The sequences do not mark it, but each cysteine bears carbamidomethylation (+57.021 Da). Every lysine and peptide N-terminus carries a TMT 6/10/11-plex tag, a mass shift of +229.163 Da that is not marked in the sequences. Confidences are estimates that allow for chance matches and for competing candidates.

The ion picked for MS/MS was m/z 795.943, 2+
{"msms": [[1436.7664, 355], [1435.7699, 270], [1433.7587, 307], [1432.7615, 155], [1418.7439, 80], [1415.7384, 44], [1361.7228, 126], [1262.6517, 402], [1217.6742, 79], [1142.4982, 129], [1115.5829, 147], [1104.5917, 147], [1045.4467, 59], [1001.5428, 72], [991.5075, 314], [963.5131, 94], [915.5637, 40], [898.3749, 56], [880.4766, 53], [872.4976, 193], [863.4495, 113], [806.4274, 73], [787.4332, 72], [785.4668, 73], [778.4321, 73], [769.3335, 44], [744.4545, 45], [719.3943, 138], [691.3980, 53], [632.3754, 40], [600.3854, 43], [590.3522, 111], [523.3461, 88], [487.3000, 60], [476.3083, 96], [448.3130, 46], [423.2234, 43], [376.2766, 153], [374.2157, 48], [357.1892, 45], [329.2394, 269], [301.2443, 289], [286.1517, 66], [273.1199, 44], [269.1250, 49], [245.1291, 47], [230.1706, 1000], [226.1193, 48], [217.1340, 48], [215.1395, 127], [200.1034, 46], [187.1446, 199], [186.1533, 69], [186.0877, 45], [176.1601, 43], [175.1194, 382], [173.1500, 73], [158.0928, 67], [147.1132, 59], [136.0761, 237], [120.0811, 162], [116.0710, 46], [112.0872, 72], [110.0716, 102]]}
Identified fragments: 175.1194 (y1 +R), 374.2157 (y3 +AQ), 487.3000 (y4 +L), 600.3854 (y5 +L), 785.4668 (y7 +GQ), 872.4976 (y8 +S), 1001.5428 (y9 +E), 1115.5829 (y10 +N), 1262.6517 (y11 +F), 329.2394 (b1 +V), 476.3083 (b2 +F), 590.3522 (b3 +N), 719.3943 (b4 +E), 806.4274 (b5 +S), 863.4495 (b6 +G), 991.5075 (b7 +Q), 1104.5917 (b8 +L), 1217.6742 (b9 +L), 158.0928 (y1-NH3), 286.1517 (y2-NH3), 357.1892 (y3-NH3), 301.2443 (a1), 448.3130 (a2), 691.3980 (a4), 778.4321 (a5), 963.5131 (a7), 787.4332 (prec-NH3++), 186.0877 (internal-GQ), 200.1034 (internal-AQ), 273.1199 (internal-SGQ), 112.0872 (imm. R-NH3), 120.0811 (imm. F), 230.1706 (whole tag)
Call: VFNESGQLLAQR
ID confidence: almost certain, 99%
PTMs: only the fixed ones
Elemental formula: C67[13C]4H116N19[15N]O21
Calculated mass: 1589.8728 Da
Explained intensity: 60%
Cleavages seen: 10 of 11
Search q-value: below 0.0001
Protein's organism: Drosophila melanogaster
Residues the ladder does not order: A10-Q11

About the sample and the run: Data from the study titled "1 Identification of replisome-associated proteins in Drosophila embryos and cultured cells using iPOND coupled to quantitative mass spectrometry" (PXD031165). The sample material stems from Drosophila melanogaster. Recorded for this sample: extract: iPOND streptavidin pull-down of EdU-labelled nascent chromatin; multiplexed conditions: EdU pulse and thymidine chase replicates. The enzyme used for digestion was trypsin. The experiment used HCD for fragmentation.